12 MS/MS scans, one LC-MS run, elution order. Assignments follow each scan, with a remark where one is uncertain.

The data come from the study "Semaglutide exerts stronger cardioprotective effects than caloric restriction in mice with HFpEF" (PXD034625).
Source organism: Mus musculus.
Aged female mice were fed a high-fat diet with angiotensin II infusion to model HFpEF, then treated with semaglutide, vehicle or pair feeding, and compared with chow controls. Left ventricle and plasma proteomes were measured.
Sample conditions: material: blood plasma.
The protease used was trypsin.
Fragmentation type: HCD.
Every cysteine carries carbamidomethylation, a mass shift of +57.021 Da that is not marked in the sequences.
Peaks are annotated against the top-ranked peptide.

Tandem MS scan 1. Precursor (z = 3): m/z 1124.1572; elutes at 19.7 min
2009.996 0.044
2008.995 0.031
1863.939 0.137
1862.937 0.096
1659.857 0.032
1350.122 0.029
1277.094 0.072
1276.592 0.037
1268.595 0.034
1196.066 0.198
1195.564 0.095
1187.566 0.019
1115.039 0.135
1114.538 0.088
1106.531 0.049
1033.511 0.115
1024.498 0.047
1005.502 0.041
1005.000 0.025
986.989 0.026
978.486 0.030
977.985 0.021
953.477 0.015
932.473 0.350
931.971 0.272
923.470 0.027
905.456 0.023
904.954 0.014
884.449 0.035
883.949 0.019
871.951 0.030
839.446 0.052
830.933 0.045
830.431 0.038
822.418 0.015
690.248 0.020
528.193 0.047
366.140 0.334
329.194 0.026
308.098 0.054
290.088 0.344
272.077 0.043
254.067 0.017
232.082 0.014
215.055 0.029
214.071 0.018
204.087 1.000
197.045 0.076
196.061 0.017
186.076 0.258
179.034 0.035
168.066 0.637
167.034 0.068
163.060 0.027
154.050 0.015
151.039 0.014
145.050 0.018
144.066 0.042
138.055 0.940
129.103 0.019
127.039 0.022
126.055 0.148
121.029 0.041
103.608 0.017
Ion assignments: none made
Sequence: none found

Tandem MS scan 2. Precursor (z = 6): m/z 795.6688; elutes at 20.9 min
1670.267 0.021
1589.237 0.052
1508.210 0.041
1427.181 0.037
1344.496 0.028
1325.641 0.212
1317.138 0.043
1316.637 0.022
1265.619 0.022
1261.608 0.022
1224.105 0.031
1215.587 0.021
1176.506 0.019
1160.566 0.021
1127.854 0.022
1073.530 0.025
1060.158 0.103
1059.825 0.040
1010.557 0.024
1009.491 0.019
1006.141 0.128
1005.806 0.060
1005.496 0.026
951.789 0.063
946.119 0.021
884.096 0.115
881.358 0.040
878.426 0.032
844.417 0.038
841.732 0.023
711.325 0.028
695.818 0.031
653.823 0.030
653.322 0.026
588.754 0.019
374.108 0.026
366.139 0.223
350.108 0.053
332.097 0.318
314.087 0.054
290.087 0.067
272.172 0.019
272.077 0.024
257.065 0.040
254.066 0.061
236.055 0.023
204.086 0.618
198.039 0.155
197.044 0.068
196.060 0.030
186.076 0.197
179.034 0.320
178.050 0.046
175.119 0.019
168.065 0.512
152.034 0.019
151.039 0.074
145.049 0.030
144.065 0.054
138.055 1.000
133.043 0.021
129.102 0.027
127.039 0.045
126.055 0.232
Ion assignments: none made
Sequence: not identified

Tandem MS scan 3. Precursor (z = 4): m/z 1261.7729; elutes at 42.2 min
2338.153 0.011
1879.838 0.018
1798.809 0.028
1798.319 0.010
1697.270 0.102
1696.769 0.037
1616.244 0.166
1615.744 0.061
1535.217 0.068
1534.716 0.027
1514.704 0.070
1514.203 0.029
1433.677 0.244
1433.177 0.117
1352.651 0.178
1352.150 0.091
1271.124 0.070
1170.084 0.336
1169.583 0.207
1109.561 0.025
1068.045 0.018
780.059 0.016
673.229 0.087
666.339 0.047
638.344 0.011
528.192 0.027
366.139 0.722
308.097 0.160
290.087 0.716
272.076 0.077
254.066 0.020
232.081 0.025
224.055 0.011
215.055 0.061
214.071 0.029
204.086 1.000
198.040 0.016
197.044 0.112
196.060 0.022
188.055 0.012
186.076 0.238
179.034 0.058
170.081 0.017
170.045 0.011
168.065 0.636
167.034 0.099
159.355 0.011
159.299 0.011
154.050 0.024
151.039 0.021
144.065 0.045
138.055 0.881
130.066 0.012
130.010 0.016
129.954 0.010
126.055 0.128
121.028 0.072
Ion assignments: none made
Sequence: unidentified

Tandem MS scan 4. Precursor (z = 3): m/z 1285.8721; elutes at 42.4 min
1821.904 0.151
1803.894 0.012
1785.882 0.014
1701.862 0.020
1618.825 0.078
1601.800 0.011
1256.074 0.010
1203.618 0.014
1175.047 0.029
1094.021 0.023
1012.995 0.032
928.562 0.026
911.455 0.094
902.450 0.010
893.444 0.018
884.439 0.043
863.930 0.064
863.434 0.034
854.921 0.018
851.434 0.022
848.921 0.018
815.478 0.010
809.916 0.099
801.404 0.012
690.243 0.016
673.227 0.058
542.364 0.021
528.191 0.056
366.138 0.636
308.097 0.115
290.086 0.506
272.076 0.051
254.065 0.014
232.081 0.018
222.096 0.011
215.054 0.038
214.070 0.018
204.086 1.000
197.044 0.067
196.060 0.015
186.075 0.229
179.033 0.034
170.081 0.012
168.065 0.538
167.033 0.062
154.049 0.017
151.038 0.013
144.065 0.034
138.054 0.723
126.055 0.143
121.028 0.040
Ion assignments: none made
Sequence: unassigned

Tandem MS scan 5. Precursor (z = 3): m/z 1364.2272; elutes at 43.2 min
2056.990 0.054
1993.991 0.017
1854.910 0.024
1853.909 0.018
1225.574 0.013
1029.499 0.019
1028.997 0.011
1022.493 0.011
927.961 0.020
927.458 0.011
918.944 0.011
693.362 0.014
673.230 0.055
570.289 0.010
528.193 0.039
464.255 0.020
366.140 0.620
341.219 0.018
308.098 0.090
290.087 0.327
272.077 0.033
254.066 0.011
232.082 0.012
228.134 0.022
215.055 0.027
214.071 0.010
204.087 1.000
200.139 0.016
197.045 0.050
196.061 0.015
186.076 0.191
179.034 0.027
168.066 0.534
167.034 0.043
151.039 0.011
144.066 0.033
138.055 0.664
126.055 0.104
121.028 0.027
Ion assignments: 464.255 = y4, 693.362 = y6, 1022.493 = y9, 228.134 = b2, 341.219 = b3, 570.289 = b5, 200.139 = a2, 138.055 = HexNAc fragment oxonium, 144.066 = HexNAc fragment oxonium, 168.066 = HexNAc-2H2O oxonium, 186.076 = HexNAc-H2O oxonium, 204.087 = HexNAc oxonium, 290.087 = NeuGc-H2O oxonium, 308.098 = NeuGc oxonium, 366.140 = HexHexNAc oxonium, 528.193 = Hex2HexNAc oxonium, 927.458 = Y0++, 1028.997 = Y1++, 1853.909 = Y0, 2056.990 = Y1, 927.961 = Y0++ isotope, 1029.499 = Y1++ isotope, 1854.910 = Y0 isotope
Sequence: NLINDYVSN[Glycan:HexNAc4Hex5NeuGc2]QTQGM[Oxidation]IK
Probability: 0.90
Next best: none
Elemental formula: C162H264N28O91S
Calculated monoisotopic mass: 4089.6612 Da
Protein: Serine protease inhibitor A3K (Serpina3k, P07759)
Protein positions: 177-192

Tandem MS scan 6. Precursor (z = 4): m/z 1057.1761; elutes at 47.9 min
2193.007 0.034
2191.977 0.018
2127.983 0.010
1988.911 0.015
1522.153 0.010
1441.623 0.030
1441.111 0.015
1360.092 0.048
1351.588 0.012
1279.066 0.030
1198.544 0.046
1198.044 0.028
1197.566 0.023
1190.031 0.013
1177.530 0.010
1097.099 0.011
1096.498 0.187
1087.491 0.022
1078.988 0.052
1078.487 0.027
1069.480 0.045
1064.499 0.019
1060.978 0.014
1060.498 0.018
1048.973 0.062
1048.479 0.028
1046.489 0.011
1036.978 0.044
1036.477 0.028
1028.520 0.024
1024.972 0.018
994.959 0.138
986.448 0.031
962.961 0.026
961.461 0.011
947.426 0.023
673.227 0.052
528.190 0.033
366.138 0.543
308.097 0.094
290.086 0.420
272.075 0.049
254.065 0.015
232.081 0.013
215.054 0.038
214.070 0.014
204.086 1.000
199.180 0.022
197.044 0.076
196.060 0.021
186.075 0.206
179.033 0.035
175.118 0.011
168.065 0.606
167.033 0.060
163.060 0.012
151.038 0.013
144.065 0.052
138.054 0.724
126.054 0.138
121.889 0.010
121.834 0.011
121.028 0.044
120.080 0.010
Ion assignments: 175.118 = y1, 947.426 = y7, 1060.498 = y8, 1197.566 = y9, 138.054 = HexNAc fragment oxonium, 144.065 = HexNAc fragment oxonium, 168.065 = HexNAc-2H2O oxonium, 186.075 = HexNAc-H2O oxonium, 204.086 = HexNAc oxonium, 290.086 = NeuGc-H2O oxonium, 308.097 = NeuGc oxonium, 366.138 = HexHexNAc oxonium, 528.190 = Hex2HexNAc oxonium, 994.959 = Y0++, 1096.498 = Y1++, 1198.044 = Y2++, 1279.066 = Y3++, 1360.092 = Y4++, 1441.111 = Y5++, 1988.911 = Y0, 2191.977 = Y1, 120.080 = imm. F, 1198.544 = Y2++ isotope, 1441.623 = Y5++ isotope
Sequence: N[Glycan:HexNAc4Hex5NeuGc2]NSESFLHLYM[Oxidation]YEVAR
Probability: 0.90
Next best: none
Elemental formula: C172H265N29O91S
Calculated monoisotopic mass: 4224.6721 Da
Protein: Afamin (Afm, O89020)
Protein positions: 153-168

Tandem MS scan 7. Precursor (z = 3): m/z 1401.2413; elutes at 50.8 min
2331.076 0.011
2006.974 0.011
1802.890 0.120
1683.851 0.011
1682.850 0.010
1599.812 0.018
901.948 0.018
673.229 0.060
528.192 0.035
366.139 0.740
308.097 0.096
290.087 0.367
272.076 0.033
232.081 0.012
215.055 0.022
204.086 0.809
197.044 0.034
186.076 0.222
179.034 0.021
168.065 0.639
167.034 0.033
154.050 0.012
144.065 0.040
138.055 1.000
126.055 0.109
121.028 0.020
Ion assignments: none made
Sequence: none found

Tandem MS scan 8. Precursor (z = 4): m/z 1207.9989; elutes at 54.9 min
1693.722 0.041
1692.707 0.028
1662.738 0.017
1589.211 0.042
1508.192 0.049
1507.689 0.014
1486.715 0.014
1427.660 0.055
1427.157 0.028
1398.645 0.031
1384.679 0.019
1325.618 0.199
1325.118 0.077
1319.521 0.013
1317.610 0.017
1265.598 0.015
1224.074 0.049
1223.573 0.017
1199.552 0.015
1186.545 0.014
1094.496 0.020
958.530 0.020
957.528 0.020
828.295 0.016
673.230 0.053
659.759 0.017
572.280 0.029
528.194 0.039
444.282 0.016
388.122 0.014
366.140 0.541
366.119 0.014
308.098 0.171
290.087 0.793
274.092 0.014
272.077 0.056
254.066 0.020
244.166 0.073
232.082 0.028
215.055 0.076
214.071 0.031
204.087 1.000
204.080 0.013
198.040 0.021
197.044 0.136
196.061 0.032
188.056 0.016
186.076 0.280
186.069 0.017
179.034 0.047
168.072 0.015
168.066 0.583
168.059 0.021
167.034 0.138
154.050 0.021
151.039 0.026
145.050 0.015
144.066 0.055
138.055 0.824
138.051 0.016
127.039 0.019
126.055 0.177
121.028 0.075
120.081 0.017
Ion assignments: 244.166 = y2, 444.282 = y4, 828.295 = b8, 659.759 = b14++, 1692.707 = b17, 1186.545 = y23-NH3++, 138.055 = HexNAc fragment oxonium, 144.066 = HexNAc fragment oxonium, 168.066 = HexNAc-2H2O oxonium, 186.076 = HexNAc-H2O oxonium, 204.087 = HexNAc oxonium, 290.087 = NeuGc-H2O oxonium, 308.098 = NeuGc oxonium, 366.140 = HexHexNAc oxonium, 528.194 = Hex2HexNAc oxonium, 1223.573 = Y0++, 1325.118 = Y1++, 1507.689 = Y3++, 120.081 = imm. F, 1224.074 = Y0++ isotope, 1325.618 = Y1++ isotope, 1693.722 = b17 isotope
Sequence: GVDSCHGDSGGAFAFQVPN[Glycan:HexNAc4Hex5Fuc1NeuGc2]VTVPK
Probability: 0.90
Next best: none
Elemental formula: C196H306N36O102S
Calculated monoisotopic mass: 4827.9585 Da
Protein: Complement C1s-1 subcomponent (C1s1, Q8CG14)
Protein positions: 623-646

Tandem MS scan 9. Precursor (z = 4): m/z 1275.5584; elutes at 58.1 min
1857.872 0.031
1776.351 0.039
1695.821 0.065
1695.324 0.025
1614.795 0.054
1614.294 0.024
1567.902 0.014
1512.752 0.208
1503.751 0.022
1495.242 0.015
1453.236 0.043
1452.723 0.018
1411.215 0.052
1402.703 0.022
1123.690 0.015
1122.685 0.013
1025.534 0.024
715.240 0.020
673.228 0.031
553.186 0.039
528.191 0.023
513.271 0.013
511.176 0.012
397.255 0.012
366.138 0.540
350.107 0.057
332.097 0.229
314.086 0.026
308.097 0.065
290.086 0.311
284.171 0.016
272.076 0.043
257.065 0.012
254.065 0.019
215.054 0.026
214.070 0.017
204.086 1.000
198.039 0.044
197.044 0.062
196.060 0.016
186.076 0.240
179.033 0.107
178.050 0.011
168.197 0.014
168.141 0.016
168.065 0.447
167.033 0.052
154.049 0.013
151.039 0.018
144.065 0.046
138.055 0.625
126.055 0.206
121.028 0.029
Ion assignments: none made
Sequence: none found

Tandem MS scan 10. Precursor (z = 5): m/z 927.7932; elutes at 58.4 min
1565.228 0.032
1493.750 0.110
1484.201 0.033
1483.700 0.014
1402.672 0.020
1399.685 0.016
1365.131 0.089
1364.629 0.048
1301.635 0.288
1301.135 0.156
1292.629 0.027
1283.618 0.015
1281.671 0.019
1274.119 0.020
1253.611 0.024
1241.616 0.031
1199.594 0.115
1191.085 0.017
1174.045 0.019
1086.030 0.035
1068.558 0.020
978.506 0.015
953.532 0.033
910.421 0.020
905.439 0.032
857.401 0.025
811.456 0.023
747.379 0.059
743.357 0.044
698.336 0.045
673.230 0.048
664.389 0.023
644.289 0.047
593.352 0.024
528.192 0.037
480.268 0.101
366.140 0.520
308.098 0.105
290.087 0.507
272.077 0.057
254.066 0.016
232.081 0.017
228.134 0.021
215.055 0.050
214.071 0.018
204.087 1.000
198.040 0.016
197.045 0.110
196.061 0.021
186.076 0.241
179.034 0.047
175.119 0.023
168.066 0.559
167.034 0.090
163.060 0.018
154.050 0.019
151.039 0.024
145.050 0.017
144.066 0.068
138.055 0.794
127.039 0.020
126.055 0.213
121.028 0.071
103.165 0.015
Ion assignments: 175.119 = y1, 480.268 = y4, 593.352 = y5, 664.389 = y6, 811.456 = y7, 953.532 = y9, 1068.558 = y10, 1281.671 = y12, 1493.750 = y14, 747.379 = y14++, 1086.030 = y21++, 228.134 = b2, 905.439 = b9, 138.055 = HexNAc fragment oxonium, 144.066 = HexNAc fragment oxonium, 168.066 = HexNAc-2H2O oxonium, 186.076 = HexNAc-H2O oxonium, 204.087 = HexNAc oxonium, 290.087 = NeuGc-H2O oxonium, 308.098 = NeuGc oxonium, 366.140 = HexHexNAc oxonium, 528.192 = Hex2HexNAc oxonium, 1199.594 = Y0++, 1301.135 = Y1++, 1402.672 = Y2++, 1483.700 = Y3++, 1301.635 = Y1++ isotope, 1484.201 = Y3++ isotope
Sequence: N[Glycan:HexNAc4Hex5NeuGc2]ISEGFSGIPDNVDAAFALPAHR
Probability: 0.90
Next best: none
Elemental formula: C190H296N36O97
Calculated monoisotopic mass: 4633.9336 Da
Protein: Vitronectin (Vtn, P29788)
Protein positions: 241-263

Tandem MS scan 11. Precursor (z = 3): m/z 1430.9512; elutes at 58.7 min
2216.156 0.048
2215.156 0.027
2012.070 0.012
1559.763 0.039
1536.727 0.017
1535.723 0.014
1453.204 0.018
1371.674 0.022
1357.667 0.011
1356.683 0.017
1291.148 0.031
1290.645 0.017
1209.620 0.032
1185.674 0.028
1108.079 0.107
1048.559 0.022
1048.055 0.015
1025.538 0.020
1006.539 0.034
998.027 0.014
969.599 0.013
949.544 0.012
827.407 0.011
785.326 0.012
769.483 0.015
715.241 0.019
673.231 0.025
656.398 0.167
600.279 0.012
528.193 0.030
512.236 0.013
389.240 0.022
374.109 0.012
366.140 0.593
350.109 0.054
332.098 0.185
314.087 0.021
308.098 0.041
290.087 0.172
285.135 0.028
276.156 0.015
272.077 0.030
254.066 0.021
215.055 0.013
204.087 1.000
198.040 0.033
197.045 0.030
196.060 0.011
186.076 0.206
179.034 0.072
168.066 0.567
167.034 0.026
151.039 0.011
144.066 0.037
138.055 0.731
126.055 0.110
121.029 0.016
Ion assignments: 276.156 = y2, 389.240 = y3, 656.398 = y6, 769.483 = y7, 969.599 = y9, 1185.674 = y11, 285.135 = b2, 600.279 = b5, 827.407 = b7, 1356.683 = b12, 138.055 = HexNAc fragment oxonium, 144.066 = HexNAc fragment oxonium, 168.066 = HexNAc-2H2O oxonium, 186.076 = HexNAc-H2O oxonium, 204.087 = HexNAc oxonium, 290.087 = NeuGc-H2O oxonium, 308.098 = NeuGc oxonium, 366.140 = HexHexNAc oxonium, 528.193 = Hex2HexNAc oxonium, 1006.539 = Y0++, 1108.079 = Y1++, 1209.620 = Y2++, 1290.645 = Y3++, 1371.674 = Y4++, 2012.070 = Y0, 2215.156 = Y1, 1291.148 = Y3++ isotope, 2216.156 = Y1 isotope
Sequence: FHSDLN[Glycan:HexNAc5Hex4NeuGc2]ISESLIPAVIEK picked at isotope +1
Probability: 0.90
Next best: none
Elemental formula: C177H285N29O92
Calculated monoisotopic mass: 4288.8514 Da
Protein: Carboxylic ester hydrolase (Ces1b, D3Z5G7)
Protein positions: 385-402

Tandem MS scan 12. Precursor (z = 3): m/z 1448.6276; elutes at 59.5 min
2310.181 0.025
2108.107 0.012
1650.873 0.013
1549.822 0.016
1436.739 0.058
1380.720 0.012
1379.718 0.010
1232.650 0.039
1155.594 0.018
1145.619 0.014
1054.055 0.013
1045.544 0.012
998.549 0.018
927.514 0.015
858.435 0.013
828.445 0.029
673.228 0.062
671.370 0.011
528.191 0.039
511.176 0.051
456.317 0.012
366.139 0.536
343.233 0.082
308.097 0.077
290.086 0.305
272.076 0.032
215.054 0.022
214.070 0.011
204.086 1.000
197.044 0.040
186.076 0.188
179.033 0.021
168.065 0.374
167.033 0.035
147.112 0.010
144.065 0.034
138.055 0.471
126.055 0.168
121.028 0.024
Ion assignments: 147.112 = y1, 343.233 = y3, 456.317 = y4, 828.445 = y7, 927.514 = y8, 998.549 = y9, 1145.619 = y10, 1232.650 = y11, 1379.718 = y12, 1436.739 = y13, 1549.822 = y14, 1650.873 = y15, 671.370 = b6, 858.435 = b8-NH3, 138.055 = HexNAc fragment oxonium, 144.065 = HexNAc fragment oxonium, 168.065 = HexNAc-2H2O oxonium, 186.076 = HexNAc-H2O oxonium, 204.086 = HexNAc oxonium, 290.086 = NeuGc-H2O oxonium, 308.097 = NeuGc oxonium, 366.139 = HexHexNAc oxonium, 528.191 = Hex2HexNAc oxonium, 1054.055 = Y0++, 1155.594 = Y1++, 2310.181 = Y1, 1380.720 = y12 isotope
Sequence: LTN[Glycan:HexNAc4Hex5NeuGc2]QTLGFSFAVEQDIPVK
Probability: 0.90
Next best: none
Elemental formula: C180H287N29O93
Calculated monoisotopic mass: 4342.8620 Da
Protein: Pregnancy zone protein (Pzp, Q61838)
Protein positions: 1441-1459